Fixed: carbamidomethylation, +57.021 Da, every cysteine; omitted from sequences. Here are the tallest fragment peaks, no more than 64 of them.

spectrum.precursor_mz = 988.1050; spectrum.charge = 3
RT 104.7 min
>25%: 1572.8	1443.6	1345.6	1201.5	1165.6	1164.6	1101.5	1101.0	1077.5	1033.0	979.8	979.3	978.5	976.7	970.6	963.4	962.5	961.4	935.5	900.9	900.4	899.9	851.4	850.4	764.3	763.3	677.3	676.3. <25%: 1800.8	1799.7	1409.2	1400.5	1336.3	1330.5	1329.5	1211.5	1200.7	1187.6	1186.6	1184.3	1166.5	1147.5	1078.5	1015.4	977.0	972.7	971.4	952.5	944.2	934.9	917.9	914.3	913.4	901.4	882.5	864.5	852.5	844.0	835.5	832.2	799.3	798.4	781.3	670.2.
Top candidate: MYNNFQDTWELENLSVQSSSQDAGAK
Estimated confidence: 90%
Modifications: none; Calculated mass: 2961.3087 Da; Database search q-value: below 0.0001; Measured neutral mass: 2961.293 Da
Marked peaks: 676.3 y7, 763.3 y8, 850.4 y9, 978.5 y10, 1077.5 y11, 1164.6 y12, 670.2 b5, 798.4 b6, 913.4 b7, 1329.5 b10, 900.4 b14²⁺, 781.3 b6-NH3, 677.3 y7 iso1, 851.4 y9 iso1

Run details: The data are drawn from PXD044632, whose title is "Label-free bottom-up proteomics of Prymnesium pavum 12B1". Derived from Prymnesium parvum. Recorded for this sample: strain: 12B1; material: lyophilized cell pellet; extract: tryptic peptides (urea/SDS lysate). Digestion enzyme: trypsin. Instrument: Orbitrap Fusion; fragmentation: CID. MS2 resolution: low (0.5 m/z tolerance).